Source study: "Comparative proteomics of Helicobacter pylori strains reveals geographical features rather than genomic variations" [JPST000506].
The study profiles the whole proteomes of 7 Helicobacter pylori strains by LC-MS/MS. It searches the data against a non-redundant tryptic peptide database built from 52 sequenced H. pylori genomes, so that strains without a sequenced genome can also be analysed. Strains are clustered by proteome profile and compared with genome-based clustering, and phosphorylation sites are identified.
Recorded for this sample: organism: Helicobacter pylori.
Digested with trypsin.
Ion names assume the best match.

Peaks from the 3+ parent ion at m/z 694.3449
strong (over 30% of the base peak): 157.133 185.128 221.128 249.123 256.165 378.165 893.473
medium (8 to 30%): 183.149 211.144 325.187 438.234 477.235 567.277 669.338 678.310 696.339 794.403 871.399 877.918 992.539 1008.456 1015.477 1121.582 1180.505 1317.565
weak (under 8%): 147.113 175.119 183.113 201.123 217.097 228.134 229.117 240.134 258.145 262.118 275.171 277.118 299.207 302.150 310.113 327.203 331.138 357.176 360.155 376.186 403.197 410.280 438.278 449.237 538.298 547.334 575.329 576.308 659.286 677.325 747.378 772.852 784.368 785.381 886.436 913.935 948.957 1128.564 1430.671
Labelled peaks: 157.133 -> a2, 175.119 -> y1, 185.128 -> b2, 240.134 -> int. AAP, 256.165 -> b3, 299.207 -> a4, 310.113 -> int. HGD, 325.187 -> int. PLN, 327.203 -> b4, 538.298 -> y4, 575.329 -> int. PLNIH, 659.286 -> y11++, 669.338 -> y5, 772.852 -> y13++, 784.368 -> y6, 871.399 -> y7, 877.918 -> y15++, 948.957 -> y17++, 1008.456 -> y8, 1180.505 -> y10, 1317.565 -> y11
ID: ALAAPLNIHGDHSDMYLSR [0.99]
Modifications: none
Formula: C90H141N27O28S
Precursor error: -1.5 ppm